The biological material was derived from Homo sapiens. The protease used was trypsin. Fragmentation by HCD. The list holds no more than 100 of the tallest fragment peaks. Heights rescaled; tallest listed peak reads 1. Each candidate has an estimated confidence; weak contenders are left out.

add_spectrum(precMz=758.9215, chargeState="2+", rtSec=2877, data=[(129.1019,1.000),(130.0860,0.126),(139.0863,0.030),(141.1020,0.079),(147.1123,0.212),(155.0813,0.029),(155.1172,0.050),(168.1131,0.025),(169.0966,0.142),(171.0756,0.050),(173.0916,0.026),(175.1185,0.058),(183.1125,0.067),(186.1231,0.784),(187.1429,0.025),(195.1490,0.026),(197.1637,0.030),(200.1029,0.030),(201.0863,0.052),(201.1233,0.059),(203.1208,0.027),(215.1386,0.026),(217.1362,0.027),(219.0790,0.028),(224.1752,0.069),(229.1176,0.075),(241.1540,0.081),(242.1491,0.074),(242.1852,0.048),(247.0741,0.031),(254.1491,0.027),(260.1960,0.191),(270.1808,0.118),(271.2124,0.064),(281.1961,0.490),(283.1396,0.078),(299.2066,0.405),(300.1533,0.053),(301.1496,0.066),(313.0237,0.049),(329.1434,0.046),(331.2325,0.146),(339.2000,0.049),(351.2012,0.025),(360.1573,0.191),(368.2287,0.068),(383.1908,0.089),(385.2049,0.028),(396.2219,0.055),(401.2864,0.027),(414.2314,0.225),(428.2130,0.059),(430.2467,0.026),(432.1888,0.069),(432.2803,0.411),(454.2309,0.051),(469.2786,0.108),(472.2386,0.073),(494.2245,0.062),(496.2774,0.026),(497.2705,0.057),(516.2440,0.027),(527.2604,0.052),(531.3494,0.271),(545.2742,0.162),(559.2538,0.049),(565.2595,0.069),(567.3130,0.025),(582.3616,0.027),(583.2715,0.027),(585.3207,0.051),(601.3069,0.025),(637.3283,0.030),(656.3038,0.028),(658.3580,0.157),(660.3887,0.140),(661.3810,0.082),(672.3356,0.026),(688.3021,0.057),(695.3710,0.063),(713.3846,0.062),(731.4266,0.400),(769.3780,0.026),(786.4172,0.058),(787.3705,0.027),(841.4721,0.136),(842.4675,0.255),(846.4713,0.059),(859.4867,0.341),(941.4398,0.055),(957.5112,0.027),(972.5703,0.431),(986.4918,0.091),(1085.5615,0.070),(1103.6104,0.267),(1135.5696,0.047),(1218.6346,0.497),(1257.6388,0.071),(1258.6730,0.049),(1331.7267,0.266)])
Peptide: GKIDMLQAEVTALK (prob. 99%)
Mods: none
Share of listed intensity explained: 75%
Protein: Guanine nucleotide exchange factor for Rab-3A (RAB3IL1, Q8TBN0)
Location: 145-158
Species: Homo sapiens
Order not fixed by the main ion series: G1-K2
Fragment matches:
| m/z | ion |
|---|---|
| 147.1123 | y1 |
| 260.1960 | y2 |
| 331.2325 | y3 |
| 432.2803 | y4 |
| 531.3494 | y5 |
| 660.3887 | y6 |
| 731.4266 | y7 |
| 859.4867 | y8 |
| 430.2467 | y8^2+ |
| 972.5703 | y9 |
| 1103.6104 | y10 |
| 1218.6346 | y11 |
| 1331.7267 | y12 |
| 186.1231 | b2 |
| 299.2066 | b3 |
| 414.2314 | b4 |
| 545.2742 | b5 |
| 658.3580 | b6 |
| 786.4172 | b7 |
| 986.4918 | b9 |
| 1085.5615 | b10 |
| 1257.6388 | b12 |
| 129.1019 | y1-H2O |
| 130.0860 | y1-NH3 |
| 242.1852 | y2-H2O |
| 841.4721 | y8-H2O |
| 601.3069 | y11-NH3^2+ |
| 168.1131 | b2-H2O |
| 169.0966 | b2-NH3 |
| 281.1961 | b3-H2O |
| 396.2219 | b4-H2O |
| 527.2604 | b5-H2O |
| 271.2124 | a3 |
| 155.0813 | int. TA-H2O |
| 173.0916 | int. TA |
| 183.1125 | int. VT-H2O |
| 200.1029 | int. QA |
| 201.0863 | int. AE |
| 201.1233 | int. VT |
| 219.0790 | int. DM-CO |
| 229.1176 | int. ID |
| 242.1491 | int. LQ |
| 247.0741 | int. DM |
| 300.1533 | int. AEV |
| 329.1434 | int. QAE |
| 360.1573 | int. IDM |
| 428.2130 | int. QAEV |